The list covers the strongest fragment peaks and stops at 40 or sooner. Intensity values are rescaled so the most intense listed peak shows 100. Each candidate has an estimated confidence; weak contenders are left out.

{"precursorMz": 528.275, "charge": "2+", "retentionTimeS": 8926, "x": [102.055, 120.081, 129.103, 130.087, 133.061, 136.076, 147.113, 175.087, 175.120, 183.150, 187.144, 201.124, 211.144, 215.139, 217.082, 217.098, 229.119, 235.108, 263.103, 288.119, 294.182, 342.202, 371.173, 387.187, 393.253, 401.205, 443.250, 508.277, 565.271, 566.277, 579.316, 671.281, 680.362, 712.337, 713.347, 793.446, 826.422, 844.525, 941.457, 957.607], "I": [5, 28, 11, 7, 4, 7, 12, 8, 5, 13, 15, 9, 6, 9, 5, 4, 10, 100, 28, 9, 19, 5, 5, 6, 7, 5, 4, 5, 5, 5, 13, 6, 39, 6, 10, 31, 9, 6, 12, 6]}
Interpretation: DFLTADVFK - confident, 99%
Monoisotopic mass: 1054.5335 Da; Cleavages seen: 7 of 8; Observed mass: 1054.535 Da
Peak labels:
Imm-F 120.081
y1-H2O+ 129.103
y1-NH3+ 130.087
y1+ 147.113
internal LT-CO 187.144
internal LT 215.139
a2+ 235.108
b2+ 263.103
internal TAD 288.119
y2+ 294.182
internal TADV 387.187
y3+ 393.253
internal LTAD 401.205
y4+ 508.277
y5+ 579.316
y6+ 680.362
y7+ 793.446

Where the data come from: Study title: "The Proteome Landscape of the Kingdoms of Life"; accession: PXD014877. Conditions of this sample: organism: Gallus gallus; fraction: high-pH fraction 7. Peptides were produced with trypsin as the protease. Measured on Q Exactive (HCD).